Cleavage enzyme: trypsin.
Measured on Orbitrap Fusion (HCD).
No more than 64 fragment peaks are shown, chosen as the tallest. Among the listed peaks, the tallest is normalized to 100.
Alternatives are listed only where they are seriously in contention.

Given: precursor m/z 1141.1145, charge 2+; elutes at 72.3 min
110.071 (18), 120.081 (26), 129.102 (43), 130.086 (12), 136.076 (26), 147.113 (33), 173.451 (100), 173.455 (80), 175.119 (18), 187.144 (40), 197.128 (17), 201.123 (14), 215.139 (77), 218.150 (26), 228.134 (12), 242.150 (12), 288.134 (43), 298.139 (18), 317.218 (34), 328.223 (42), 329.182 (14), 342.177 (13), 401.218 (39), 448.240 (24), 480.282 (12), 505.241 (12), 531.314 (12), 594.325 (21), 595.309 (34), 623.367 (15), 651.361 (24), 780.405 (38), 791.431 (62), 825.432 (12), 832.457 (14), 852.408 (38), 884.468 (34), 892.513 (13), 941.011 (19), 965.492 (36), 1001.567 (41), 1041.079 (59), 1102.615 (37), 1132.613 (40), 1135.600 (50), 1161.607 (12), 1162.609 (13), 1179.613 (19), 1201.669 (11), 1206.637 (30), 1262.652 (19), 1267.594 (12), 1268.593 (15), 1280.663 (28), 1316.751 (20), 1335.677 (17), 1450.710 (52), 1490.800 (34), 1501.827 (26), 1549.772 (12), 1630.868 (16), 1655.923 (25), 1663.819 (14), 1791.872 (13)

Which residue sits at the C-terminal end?
That is lysine (K).

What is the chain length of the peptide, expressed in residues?
It has 20 residues.

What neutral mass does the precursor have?
Result 2280.214 Da; calc: (m/z − 1.00728) × 2.

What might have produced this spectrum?
TWILHEGQTITPLPVFTEAK
Confidence: 99%

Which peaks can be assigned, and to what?
110.071: imm H, 120.081: imm F, 129.102: y1-H2O, 130.086: y1-NH3, 147.113: y1, 197.128: internal PV, 201.123: y2-NH3, 218.150: y2, 288.134: b2, 329.182: y3-H2O, 401.218: b3, 448.240: y4, 595.309: y5, 623.367: a5, 651.361: b5, 780.405: b6, 791.431: y7, 884.468: y16++, 941.011: y17++, 965.492: b8, 1001.567: y9, 1102.615: y10, 1161.607: b10-H2O, 1162.609: b10-H2O isotope, 1179.613: b10, 1262.652: b11-H2O, 1280.663: b11, 1316.751: y12, 1490.800: b13, 1501.827: y14, 1630.868: y15
Likely interfering peptide: TIIYGANVDEAGLLEENSFVK, charge 2, m/z 1141.58; its peaks: 215.139: b2, 328.223: b3, 480.282: y4, 594.325: y5, 832.457: b8, 852.408: y7, 1135.600: y10, 1206.637: y11, 1335.677: y12, 1450.710: y13, 1549.772: y14, 1663.819: y15, 1791.872: y17